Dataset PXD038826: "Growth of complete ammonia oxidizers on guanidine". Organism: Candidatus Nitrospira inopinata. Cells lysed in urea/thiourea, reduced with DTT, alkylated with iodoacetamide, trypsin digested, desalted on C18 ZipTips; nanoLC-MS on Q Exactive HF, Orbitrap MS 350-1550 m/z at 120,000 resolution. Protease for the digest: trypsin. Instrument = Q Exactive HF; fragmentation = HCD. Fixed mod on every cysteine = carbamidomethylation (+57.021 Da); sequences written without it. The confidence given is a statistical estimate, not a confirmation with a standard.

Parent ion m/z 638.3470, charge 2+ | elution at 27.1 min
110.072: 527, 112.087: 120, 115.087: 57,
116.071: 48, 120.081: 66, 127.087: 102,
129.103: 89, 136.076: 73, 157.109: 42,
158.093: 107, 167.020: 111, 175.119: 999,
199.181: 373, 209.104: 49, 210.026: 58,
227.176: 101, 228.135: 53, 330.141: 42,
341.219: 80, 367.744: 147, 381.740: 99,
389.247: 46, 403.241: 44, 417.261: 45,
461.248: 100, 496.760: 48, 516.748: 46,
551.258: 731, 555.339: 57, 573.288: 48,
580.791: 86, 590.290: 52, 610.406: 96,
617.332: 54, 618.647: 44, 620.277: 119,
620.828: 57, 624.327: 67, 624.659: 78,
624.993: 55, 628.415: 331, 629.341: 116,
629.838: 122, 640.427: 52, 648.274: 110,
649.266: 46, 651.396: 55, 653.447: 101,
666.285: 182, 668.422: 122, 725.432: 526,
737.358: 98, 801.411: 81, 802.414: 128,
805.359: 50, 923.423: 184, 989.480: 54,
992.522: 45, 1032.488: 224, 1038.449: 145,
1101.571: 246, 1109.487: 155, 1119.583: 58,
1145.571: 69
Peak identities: 175.119 is y1, 551.258 is y5, 666.285 is y6, 227.176 is b2, 341.219 is b4, 610.406 is b6, 725.432 is b7, 1101.571 is b11, 157.109 is y1-H2O, 158.093 is y1-NH3, 330.141 is y3-NH3, 648.274 is y6-H2O, 805.359 is y7-NH3, 1032.488 is y10-NH3, 516.748 is y10-NH3 2+, 1145.571 is y11-NH3, 573.288 is y11-NH3 2+, 199.181 is a2, 629.341 is p-H2O 2+, 228.135 is LGG internal, 112.087 is immonium R-NH3, 120.081 is immonium F, 629.838 is p-H2O 2+ isotope
Rank 1: ILGGIRN(+0.98)GFGDR
ID confidence: more likely than not